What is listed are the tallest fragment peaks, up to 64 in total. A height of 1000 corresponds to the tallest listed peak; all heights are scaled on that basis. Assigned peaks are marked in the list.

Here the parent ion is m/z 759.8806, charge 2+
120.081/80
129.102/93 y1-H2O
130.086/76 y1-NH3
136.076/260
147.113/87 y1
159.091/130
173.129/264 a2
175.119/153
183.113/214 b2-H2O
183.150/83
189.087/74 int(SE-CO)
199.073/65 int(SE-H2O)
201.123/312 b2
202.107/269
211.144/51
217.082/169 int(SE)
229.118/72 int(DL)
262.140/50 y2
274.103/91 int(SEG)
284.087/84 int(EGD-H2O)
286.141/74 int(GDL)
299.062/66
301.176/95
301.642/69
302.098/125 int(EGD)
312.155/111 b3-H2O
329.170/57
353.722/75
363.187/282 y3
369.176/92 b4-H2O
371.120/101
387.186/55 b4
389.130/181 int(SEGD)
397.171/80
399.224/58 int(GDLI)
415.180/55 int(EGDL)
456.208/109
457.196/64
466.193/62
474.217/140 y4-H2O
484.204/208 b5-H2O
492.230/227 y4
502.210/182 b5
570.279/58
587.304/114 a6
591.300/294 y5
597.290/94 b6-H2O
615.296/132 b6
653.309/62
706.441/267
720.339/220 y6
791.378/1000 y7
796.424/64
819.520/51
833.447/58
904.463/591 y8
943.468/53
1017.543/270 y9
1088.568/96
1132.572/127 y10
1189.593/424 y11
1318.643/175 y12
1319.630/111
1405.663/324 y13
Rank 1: ISEGDLIAEVETDK (confident, 99%)
Mods: none; Formula: C64H107N15O27; Precursor mass error: +0.4 ppm; Explained intensity: 73%; Protein match: Dihydrolipoyllysine-residue acetyltransferase component of pyruvate dehydrogenase complex, mitochondrial (Dlat, Q8BMF4); Protein positions: 118-131; Taxon: Mus musculus; Observed mass: 1517.747 Da; Residues whose order the peaks leave open: none

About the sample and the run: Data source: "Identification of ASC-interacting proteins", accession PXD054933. The origin of the sample is Mus musculus. Experimental condition: material: bone marrow-derived macrophages; genotype: Asc knockout; treatment: LPS plus ATP; dose: LPS 500 ng/mL, ATP 5 mM; extract: anti-ASC immunoprecipitation. Digestion: trypsin. Data were collected with HCD fragmentation on Q Exactive HF.